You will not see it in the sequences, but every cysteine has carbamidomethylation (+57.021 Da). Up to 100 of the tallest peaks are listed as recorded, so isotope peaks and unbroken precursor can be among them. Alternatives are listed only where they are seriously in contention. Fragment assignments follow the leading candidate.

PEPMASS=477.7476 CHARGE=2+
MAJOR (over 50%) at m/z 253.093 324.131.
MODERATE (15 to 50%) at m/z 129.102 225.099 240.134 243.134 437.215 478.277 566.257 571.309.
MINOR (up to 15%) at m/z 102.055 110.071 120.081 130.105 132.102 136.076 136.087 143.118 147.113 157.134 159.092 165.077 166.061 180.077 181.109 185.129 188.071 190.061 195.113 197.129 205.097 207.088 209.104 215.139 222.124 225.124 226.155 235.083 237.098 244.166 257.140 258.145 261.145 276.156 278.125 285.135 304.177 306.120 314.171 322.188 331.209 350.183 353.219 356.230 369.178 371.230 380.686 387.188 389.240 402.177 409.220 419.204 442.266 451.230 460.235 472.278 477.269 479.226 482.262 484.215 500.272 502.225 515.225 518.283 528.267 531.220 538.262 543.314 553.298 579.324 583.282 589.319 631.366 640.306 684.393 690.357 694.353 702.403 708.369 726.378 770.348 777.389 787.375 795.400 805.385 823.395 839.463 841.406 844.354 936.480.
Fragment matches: 102.055 [immonium E] | 110.071 [immonium H] | 132.102 [y1] | 157.134 [int AI-28] | 181.109 [int HA-28] | 185.129 [int AI] | 209.104 [int HA] | 225.099 [a2] | 235.083 [b2-18] | 240.134 [int EK-18] | 243.134 [y2-18] | 253.093 [b2] | 258.145 [int EK] | 261.145 [y2] | 306.120 [b3-18] | 314.171 [int AIE] | 322.188 [int HAI] | 324.131 [b3] | 369.178 [int EKE-18] | 371.230 [y3-18] | 387.188 [int EKE] | 389.240 [y3] | 409.220 [a4] | 419.204 [b4-18] | 437.215 [b4] | 442.266 [int AIEK] | 451.230 [int HAIE] | 500.272 [y4-18] | 518.283 [y4] | 538.262 [a5] | 566.257 [b5] | 631.366 [y5] | 684.393 [y6-18] | 694.353 [b6] | 702.403 [y6] | 795.400 [a7] | 805.385 [b7-18] | 823.395 [b7] | 839.463 [y7]
Proposed peptide: DHAIEKEL (prob. 99%)
Mods: none; Explained intensity: 67%; Bonds covered: 7 of 7; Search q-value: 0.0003; Protein match: Protein MAK16 homolog (C16A3.6, Q18035); Protein positions: 159-166; Species: Caenorhabditis elegans; Measured neutral mass: 953.481 Da; Order not shown by the fragments: none

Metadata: The analysed material came from Caenorhabditis elegans. Experimental condition: strain: syp-4::ha(ie29); gfp::cosa-1(meIs8); genotype: HA-tagged SYP-4, GFP-tagged COSA-1; material: meiotic nuclei from germline; time: young adult (48 hours after L1); medium: peptone-enriched nematode growth medium with E. coli OP50; treatment: bait: anti-HA antibody (SYP-4::HA); extract: anti-HA immunoprecipitation, in-gel digestion. Enzymatic digestion was performed using chymotrypsin.